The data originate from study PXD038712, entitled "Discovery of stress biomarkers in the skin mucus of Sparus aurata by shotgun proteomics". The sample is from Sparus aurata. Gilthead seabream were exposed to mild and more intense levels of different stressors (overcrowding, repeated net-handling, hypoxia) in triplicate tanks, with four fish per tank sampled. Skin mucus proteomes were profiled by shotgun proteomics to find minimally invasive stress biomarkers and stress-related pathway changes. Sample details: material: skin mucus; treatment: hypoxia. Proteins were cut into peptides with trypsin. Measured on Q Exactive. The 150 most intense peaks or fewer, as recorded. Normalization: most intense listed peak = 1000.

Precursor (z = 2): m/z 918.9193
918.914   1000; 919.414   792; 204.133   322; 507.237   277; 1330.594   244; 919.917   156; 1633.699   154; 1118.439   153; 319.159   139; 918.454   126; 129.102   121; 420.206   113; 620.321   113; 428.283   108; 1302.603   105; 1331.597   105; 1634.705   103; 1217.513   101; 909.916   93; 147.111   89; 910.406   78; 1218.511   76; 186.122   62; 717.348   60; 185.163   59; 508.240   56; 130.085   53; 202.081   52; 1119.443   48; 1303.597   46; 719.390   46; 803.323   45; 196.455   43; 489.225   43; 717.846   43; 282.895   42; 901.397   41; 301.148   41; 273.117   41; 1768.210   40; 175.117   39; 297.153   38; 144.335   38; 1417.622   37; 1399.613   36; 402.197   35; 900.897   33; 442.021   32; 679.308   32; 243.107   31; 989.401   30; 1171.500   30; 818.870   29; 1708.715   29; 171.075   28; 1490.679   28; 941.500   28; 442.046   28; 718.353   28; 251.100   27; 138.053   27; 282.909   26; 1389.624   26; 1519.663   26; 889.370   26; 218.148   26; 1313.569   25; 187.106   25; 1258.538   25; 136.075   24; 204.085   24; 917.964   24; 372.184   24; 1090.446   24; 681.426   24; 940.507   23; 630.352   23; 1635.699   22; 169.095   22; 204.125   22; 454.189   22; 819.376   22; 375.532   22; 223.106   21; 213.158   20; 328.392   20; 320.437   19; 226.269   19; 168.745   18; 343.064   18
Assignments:
147.11  y1 +K
204.13  y2 +G
319.16  y3 +D
420.21  y4 +T
507.24  y5 +S
620.32  y6 +I
719.39  y7 +V
717.35  y12^2
202.08  b2 +SN
803.32  b7
989.40  b8 +W
1118.44  b9 +E
1217.51  b10 +V
1330.59  b11 +I
1417.62  b12 +S
1633.70  b14 +TD
129.10  y1-H2O
130.09  y1-NH3
186.12  y2-H2O
187.11  y2-NH3
301.15  y3-H2O
402.20  y4-H2O
489.23  y5-H2O
1313.57  b11-NH3
1399.61  b12-H2O
1090.45  a9
1302.60  a11
1389.62  a12
909.92  p-H2O^2
910.41  p-NH3^2
918.91  p^2
185.16  int(VI-CO)
213.16  int(VI)
508.24  y5 13C
717.85  y12^2 13C
718.35  y12^2 13C2
919.41  p^2 13C
919.92  p^2 13C2
1119.44  b9 13C
1218.51  b10 13C
1303.60  a11 13C
1331.60  b11 13C
1634.71  b14 13C
1635.70  b14 13C2
Leading candidate: SNSDNERWEVISTDGK
Match probability: 0.99
Other contenders: none
Monoisotopic mass: 1835.8286 Da | Error: -2.5 ppm | Backbone bonds with an ion: 11 of 15 | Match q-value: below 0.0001 | Protein's organism: Sparus aurata | Order not shown by the fragments: S1-N2, S3-D4, N5-R7